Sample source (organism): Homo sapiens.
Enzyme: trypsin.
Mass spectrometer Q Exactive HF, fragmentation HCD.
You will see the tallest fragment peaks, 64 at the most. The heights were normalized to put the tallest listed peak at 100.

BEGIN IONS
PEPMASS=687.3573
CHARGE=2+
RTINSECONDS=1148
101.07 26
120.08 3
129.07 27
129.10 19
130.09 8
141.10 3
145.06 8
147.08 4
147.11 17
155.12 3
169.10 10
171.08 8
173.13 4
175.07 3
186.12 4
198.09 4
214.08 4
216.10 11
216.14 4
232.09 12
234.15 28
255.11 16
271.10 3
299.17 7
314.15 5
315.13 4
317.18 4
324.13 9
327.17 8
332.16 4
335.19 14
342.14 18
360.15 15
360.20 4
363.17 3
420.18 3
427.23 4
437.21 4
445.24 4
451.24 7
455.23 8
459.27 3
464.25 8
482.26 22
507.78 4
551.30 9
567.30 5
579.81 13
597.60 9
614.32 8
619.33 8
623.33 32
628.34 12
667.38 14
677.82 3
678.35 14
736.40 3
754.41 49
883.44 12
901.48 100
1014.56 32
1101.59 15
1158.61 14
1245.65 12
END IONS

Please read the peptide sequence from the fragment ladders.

The uncharged mass of the precursor at m/z 687.3573 (2+) is 1372.700 Da.

Beginning at water plus a proton (19.018), read the y ions from the C-terminus:
y1 147.11: +128.09 = K
y2 234.15: +87.04 = S
y3 335.19: +101.04 = T
y4 482.26: +147.07 = F
y5 667.38: +185.12 = K(+57.02)
y6 754.41: +87.03 = S
y7 901.48: +147.07 = F
y8 1014.56: +113.08 = L/I
y9 1101.59: +87.03 = S
y10 1158.61: +57.02 = G
y11 1245.65: +87.04 = S
How far from the last y ion to MH+? 128.06 = possibly Q, or A + G (order not shown)

From the N-terminus, the b series, with one proton (1.007) as its origin:
b? 129.07: +128.06 = possibly Q, or A + G (order not shown)
b? 216.10: +87.03 = S
b? 360.15: +144.05 = possibly G + S (order not shown)

Sequence with mass gaps: <gap 128.06>SGSLFSK[+57.0215]FTSK. Leu and Ile weigh the same, so both are written L.

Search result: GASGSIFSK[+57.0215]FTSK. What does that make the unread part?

GA accounts for the 128.06 gap (calc. 128.059).
Calculated mass 1372.699 Da; observed 1372.700 Da.

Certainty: 0.90
Peak identities: 147.11 [y1]; 234.15 [y2]; 335.19 [y3]; 482.26 [y4]; 667.38 [y5]; 754.41 [y6]; 901.48 [y7]; 451.24 [y7++]; 1014.56 [y8]; 507.78 [y8++]; 1101.59 [y9]; 551.30 [y9++]; 1158.61 [y10]; 579.81 [y10++]; 1245.65 [y11]; 623.33 [y11++]; 129.07 [b2]; 216.10 [b3]; 360.15 [b5]; 129.10 [y1-H2O]; 130.09 [y1-NH3]; 216.14 [y2-H2O]; 317.18 [y3-H2O]; 464.25 [y4-H2O]; 736.40 [y6-H2O]; 614.32 [y11-H2O++]; 198.09 [b3-H2O]; 255.11 [b4-H2O]; 342.14 [b5-H2O]; 455.23 [b6-H2O]; 101.07 [a2]; 332.16 [a5]; 678.35 [precursor-H2O++]; 145.06 [int SG]; 214.08 [int SGS-H2O]; 232.09 [int SGS]; 567.30 [int FSK[+57.0215]F]; 120.08 [immonium F]